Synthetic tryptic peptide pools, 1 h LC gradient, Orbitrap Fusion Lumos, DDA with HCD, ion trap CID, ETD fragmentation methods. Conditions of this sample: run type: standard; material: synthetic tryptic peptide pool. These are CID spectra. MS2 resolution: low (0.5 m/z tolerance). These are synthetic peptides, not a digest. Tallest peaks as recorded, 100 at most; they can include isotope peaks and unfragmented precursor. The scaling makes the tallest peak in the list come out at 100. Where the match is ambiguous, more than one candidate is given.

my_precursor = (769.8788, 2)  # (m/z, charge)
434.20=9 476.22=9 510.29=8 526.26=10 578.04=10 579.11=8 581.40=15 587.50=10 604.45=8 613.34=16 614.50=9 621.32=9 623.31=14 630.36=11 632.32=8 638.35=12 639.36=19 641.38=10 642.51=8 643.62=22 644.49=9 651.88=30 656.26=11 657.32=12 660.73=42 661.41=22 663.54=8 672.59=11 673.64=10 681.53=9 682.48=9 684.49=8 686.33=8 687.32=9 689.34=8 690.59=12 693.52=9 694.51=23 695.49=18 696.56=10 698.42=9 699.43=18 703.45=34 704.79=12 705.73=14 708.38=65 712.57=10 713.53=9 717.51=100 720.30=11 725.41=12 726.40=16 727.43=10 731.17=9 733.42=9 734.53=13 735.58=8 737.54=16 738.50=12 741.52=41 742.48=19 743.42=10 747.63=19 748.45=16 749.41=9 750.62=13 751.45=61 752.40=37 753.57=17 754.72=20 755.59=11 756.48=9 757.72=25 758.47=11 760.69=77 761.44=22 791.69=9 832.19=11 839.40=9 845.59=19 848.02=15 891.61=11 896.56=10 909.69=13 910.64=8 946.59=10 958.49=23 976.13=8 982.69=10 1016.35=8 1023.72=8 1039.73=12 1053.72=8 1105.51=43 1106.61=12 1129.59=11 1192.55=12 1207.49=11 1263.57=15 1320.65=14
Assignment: SSHPTYTALFSAGLS (high, 99%)
Mods: none
Chemical formula: C69H103N17O23
Theoretical neutral mass: 1537.7413 Da
Bond coverage: 7 of 14
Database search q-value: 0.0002
Measured neutral mass: 1537.743 Da
Termini: one end was not made by the enzyme
Peak assignments: 434.20 is y5, 510.29 is b5, 581.40 is y6, 694.51 is y7, 717.51 is b14++ or y14-H2O++, 760.69 is precursor-H2O++, 845.59 is b8, 958.49 is b9, 1105.51 is b10, 1106.61 is b10 M+1, 1192.55 is b11, 1263.57 is b12, 1320.65 is b13